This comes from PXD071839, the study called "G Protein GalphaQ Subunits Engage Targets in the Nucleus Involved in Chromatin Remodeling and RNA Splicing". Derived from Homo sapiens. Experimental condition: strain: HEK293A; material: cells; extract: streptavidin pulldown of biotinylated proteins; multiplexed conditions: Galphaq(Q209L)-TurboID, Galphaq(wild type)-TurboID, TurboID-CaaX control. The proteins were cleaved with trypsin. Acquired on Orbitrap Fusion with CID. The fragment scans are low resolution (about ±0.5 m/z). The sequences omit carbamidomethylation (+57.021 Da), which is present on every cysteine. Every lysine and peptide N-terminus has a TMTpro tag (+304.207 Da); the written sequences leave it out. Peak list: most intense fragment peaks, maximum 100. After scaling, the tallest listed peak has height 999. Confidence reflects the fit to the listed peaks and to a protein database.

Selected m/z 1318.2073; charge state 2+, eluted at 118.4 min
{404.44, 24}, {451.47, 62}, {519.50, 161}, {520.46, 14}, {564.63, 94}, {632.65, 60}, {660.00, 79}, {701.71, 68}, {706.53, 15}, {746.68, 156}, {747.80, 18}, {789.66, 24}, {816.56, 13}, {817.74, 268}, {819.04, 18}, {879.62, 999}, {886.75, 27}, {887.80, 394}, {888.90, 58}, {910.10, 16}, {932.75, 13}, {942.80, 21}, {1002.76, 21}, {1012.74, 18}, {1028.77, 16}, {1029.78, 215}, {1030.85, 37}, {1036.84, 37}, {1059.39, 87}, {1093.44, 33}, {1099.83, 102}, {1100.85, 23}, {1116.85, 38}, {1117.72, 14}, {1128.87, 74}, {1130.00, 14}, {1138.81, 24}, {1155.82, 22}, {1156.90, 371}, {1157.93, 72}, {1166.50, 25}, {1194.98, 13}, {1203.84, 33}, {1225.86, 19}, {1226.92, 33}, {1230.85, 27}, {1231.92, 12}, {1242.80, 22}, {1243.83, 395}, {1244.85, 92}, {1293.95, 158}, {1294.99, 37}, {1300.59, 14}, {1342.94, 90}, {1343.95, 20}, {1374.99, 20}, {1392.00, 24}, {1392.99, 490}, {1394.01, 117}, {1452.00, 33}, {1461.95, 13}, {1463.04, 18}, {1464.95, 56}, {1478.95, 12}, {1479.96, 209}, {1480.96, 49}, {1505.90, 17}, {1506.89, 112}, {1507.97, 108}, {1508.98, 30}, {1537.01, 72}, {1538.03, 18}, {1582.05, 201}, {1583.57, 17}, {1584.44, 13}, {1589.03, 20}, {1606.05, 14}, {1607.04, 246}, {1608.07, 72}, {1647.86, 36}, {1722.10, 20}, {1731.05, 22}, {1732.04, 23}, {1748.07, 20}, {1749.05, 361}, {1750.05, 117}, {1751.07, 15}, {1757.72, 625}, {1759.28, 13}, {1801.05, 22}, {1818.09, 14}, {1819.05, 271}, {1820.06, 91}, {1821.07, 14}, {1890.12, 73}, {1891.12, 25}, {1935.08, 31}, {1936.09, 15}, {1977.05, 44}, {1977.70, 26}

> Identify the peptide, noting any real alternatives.
VDINAPDVDVHGPDWHLK
Assignment confidence: 99%
Alternatives: none

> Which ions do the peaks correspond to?
404.44 = b1, 451.47 = y1, 519.50 = b2, 520.46 = b2 isotope, 564.63 = y2, 632.65 = b3, 701.71 = y3, 746.68 = b4, 747.80 = b4 isotope, 789.66 = a5, 817.74 = b5, 886.75 = a6, 887.80 = y4, 888.90 = y4 isotope, 1002.76 = y5, 1012.74 = b7-NH3, 1029.78 = b7, 1030.85 = b7 isotope, 1059.39 = y16 2+, 1099.83 = y6, 1116.85 = y17 2+, 1128.87 = b8, 1130.00 = b8 isotope, 1138.81 = y7-H2O, 1156.90 = y7, 1157.93 = y7 isotope, 1225.86 = b9-H2O, 1226.92 = b9-NH3, 1243.83 = b9, 1244.85 = b9 isotope, 1293.95 = y8, 1294.99 = y8 isotope, 1342.94 = b10, 1343.95 = b10 isotope, 1374.99 = y9-H2O, 1392.99 = y9, 1394.01 = y9 isotope, 1452.00 = a11, 1461.95 = b11-H2O, 1479.96 = b11, 1480.96 = b11 isotope, 1507.97 = y10, 1537.01 = b12, 1538.03 = b12 isotope, 1607.04 = y11, 1608.07 = y11 isotope, 1731.05 = b14-H2O, 1749.05 = b14, 1750.05 = b14 isotope, 1801.05 = y13-H2O, 1819.05 = y13, 1820.06 = y13 isotope, 1890.12 = y14, 1891.12 = y14 isotope, 1935.08 = b15, 1936.09 = b15 isotope

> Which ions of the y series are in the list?
y1, y2, y3, y4, y5, y6, y7, y8, y9, y10, y11, y13, y14, y16 and y17.